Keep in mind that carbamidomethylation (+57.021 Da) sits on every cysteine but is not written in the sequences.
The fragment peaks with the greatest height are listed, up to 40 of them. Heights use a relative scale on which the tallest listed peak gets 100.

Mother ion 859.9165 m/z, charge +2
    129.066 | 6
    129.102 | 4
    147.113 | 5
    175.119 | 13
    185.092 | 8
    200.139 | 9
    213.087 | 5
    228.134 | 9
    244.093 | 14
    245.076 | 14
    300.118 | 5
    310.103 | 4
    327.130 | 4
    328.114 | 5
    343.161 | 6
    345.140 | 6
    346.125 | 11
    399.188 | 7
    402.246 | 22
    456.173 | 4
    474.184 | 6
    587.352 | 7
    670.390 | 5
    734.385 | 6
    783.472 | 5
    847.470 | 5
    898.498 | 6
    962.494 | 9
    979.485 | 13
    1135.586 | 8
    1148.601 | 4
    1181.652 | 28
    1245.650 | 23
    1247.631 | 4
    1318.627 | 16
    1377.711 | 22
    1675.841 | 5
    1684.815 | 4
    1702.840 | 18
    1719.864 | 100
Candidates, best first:
1. GADETPSVDIM[+15.9949]AQQLK - 0.95
Modifications: oxidation on M11 | Chemical formula: C71H119N19O28S | Error: -0.5 ppm | Explained intensity: 30% | Precursor neutral mass: 1717.818 Da | Order not fixed by the main ion series: G1-A2, E4-T5, S7-V8, A12-L15
Peak identities: 1181.652 (y11-CH4SO); 1245.650 (y11); 244.093 (b3); 962.494 (y8); 587.352 (y5); 898.498 (y8-CH4SO); 129.066 (b2); 734.385 (y6); 474.184 (b5); 147.113 (y1); 670.390 (y6-CH4SO); 847.470 (y7); 783.472 (y7-CH4SO); 1148.601 (y10); 456.173 (b5-H2O); 129.102 (y1-H2O)

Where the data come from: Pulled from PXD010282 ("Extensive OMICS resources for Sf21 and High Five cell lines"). The study's record names Spodoptera frugiperda and Trichoplusia ni. The sample: strain: Sf21; material: cells; extract: tryptic peptides, high pH reversed-phase prefractionated; method: MaxQuant Andromeda peak list, HCD FTMS. The digest was prepared with trypsin. These are deconvoluted peaks, so an ion of higher charge, the precursor included, can appear at its 1+ m/z.